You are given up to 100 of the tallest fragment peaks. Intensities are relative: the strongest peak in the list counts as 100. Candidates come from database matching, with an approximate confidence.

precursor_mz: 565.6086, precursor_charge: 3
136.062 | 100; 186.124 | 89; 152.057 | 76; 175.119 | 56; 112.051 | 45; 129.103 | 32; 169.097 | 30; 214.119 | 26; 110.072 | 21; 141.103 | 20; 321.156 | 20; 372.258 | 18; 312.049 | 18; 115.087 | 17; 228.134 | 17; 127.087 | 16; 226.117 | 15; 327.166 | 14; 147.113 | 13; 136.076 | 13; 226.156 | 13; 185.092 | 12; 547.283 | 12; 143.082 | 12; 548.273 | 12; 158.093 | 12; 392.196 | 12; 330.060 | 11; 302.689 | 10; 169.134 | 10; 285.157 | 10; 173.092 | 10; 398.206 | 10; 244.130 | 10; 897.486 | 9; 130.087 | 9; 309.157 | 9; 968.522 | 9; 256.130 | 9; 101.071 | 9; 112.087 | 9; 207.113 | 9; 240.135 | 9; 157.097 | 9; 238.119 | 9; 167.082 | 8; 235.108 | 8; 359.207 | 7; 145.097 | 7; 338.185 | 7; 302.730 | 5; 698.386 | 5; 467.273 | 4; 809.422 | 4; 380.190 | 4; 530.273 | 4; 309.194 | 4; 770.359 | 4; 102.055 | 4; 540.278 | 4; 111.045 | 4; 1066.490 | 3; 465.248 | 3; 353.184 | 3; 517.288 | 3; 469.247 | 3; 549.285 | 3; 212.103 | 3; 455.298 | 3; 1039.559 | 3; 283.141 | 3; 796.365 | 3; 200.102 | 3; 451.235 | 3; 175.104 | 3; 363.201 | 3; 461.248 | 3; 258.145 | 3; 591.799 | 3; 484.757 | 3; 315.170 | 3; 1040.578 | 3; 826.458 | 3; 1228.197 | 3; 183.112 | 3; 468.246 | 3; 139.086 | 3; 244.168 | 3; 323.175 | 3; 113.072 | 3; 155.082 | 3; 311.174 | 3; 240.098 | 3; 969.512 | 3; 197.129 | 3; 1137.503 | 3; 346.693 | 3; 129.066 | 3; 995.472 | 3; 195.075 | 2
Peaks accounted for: 186.124 -> a2, 129.103 -> y1-H2O, 214.119 -> b2, 372.258 -> y3, 226.117 -> AAT-H2O internal, 147.113 -> y1, 285.157 -> b3, 244.130 -> AAT internal, 897.486 -> y9-H3PO4, 130.087 -> y1-NH3, 968.522 -> y10-H3PO4, 101.071 -> imm(Q), 338.185 -> b4-H2O, 698.386 -> y7-H3PO4, 540.278 -> b6-H2O, 1066.490 -> y10, 455.298 -> y4-H3PO4, 1039.559 -> y11-H3PO4, 796.365 -> y7, 484.757 -> y10-H3PO4(2+), 826.458 -> y8-H3PO4, 995.472 -> y9
Hits:
1. NVAATTAAAQDGAT[+79.9663]PKK (0.99)
Modifications: phosphorylation on T14; Formula: C67H116N21O28P; Error: +0.2 ppm; Bond coverage: 7 of 16; Protein's organism: Neurospora crassa; Precursor neutral mass: 1693.804 Da

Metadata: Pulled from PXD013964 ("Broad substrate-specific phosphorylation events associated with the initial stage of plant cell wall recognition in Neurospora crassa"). The material is from Neurospora crassa. The sample: strain: FGSC 2489; genotype: wild type; medium: Vogel's salts, pre-grown on 2% sucrose; treatment: glucomannodextrins; dose: 2 mM; time: 2 minute; extract: IMAC phosphopeptide enrichment. The protein sample was treated with trypsin for digestion. The mass spectrometer was Q Exactive.